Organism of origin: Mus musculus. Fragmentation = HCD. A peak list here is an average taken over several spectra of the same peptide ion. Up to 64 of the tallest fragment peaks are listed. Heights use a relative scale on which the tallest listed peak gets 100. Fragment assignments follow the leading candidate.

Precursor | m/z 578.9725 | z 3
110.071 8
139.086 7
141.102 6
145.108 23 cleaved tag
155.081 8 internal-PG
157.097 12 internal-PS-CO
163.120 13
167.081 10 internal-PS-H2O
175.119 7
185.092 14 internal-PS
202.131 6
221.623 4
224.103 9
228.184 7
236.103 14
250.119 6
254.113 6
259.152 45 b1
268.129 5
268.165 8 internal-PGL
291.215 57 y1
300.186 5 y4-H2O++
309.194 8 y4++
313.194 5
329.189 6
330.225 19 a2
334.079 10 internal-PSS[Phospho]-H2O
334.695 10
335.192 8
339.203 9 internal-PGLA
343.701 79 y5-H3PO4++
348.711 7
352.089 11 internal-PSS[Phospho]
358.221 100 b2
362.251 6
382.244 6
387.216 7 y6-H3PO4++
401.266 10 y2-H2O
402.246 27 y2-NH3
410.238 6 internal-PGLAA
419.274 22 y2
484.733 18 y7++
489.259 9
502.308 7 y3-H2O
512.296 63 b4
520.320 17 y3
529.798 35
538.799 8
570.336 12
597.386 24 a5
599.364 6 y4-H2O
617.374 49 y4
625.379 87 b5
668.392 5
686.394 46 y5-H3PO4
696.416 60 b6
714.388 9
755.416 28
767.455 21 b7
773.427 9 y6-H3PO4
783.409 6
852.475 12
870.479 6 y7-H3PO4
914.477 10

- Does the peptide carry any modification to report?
  Yes, the peptide has an iTRAQ 4-plex tag on the N-terminus, phosphorylation on S10 and an iTRAQ 4-plex tag on K14.

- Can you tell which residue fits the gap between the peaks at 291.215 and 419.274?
  The spacing comes out at 128.059. That corresponds to glutamine (Q), residue mass 128.059.

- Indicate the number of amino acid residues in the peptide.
  Peptide length = 14 residues.

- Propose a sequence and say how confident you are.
  1. [iTRAQ4plex]-NVPGLAAPSS[Phospho]PTQK[iTRAQ4plex], 0.90
2. [iTRAQ4plex]-NVPGLAAPS[Phospho]SPTQK[iTRAQ4plex], 0.05
The doubt is over which residue is modified.

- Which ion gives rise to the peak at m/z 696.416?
  The ion observed at m/z 696.416 is b6. It represents the first 6 residues (NVPGLA), charge 1+.